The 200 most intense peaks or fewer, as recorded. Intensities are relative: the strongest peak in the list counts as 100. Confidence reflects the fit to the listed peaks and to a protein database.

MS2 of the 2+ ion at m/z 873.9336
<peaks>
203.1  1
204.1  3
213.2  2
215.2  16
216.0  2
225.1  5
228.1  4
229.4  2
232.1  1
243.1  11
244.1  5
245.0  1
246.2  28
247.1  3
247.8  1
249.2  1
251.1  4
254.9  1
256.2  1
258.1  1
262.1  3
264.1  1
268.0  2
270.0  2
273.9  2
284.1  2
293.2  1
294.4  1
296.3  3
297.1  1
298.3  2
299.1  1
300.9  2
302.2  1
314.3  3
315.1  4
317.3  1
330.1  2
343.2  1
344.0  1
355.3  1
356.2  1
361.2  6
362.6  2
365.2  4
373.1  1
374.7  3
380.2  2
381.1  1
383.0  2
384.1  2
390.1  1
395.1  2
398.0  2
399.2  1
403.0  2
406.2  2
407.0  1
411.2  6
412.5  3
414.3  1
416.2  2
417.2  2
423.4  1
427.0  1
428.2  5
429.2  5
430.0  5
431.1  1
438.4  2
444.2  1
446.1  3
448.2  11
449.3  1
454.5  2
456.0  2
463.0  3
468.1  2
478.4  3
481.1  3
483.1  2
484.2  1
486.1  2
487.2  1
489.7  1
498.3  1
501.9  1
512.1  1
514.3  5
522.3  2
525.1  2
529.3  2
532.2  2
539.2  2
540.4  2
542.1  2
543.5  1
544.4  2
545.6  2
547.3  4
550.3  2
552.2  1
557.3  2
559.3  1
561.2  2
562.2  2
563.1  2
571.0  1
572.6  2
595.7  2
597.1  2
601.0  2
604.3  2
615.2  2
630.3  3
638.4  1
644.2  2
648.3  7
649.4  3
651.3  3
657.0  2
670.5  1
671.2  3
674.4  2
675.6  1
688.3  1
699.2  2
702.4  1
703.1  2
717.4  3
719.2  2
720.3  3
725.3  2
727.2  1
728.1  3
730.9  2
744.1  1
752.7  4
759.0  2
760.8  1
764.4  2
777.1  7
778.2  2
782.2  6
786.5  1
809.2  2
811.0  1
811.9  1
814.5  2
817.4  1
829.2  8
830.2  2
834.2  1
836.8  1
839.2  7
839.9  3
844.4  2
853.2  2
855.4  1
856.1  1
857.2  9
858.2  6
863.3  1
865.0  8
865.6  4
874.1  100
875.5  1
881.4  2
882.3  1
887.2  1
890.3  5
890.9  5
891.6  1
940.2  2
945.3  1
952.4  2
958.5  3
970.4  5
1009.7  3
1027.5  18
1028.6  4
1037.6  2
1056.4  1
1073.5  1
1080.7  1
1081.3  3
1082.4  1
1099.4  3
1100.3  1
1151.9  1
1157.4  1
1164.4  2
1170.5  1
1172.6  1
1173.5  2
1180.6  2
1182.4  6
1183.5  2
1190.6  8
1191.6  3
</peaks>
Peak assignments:
  246.2 y2
  361.2 y3
  448.2 y4
  547.3 y5
  648.3 y6
  890.3 y8
  1027.5 y9
  514.3 y9++
  1190.6 y10
  717.4 y12++
  243.1 b2
  557.3 b5
  720.3 b6
  857.2 b7
  970.4 b8
  1099.4 b9
  228.1 y2-H2O
  630.3 y6-H2O
  225.1 b2-H2O
  411.2 b4-H2O
  539.2 b5-H2O
  952.4 b8-H2O
  1081.3 b9-H2O
  215.2 a2
  865.0 parent-H2O++
  449.3 y4 iso1
  649.4 y6 iso1
  858.2 b7 iso1
  1028.6 y9 iso1
  1082.4 b9-H2O iso1
  1100.3 b9 iso1
  1191.6 y10 iso1
Putative IDs:
1. ELADQYHLETVSDVK | confident
Precursor error: +3.1 ppm | Intensity explained: 31% | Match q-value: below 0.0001 | Protein: Choline-binding protein (opuBC, Q45462) | Observed mass: 1745.853 Da | Residues the ladder does not order: E1-L2, D4-Q5, V14-K15

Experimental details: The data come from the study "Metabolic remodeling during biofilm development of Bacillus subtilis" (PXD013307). Species: Bacillus subtilis subsp. subtilis NCIB 3610 = ATCC 6051 = DSM 10. Conditions of this sample: strain: NCIB 3610; material: pellicle biofilm cells; time: 32 h. The proteins were cleaved with trypsin. Which fragmentation method? HCD. Fragment masses are of low resolution, good to about 0.5 m/z.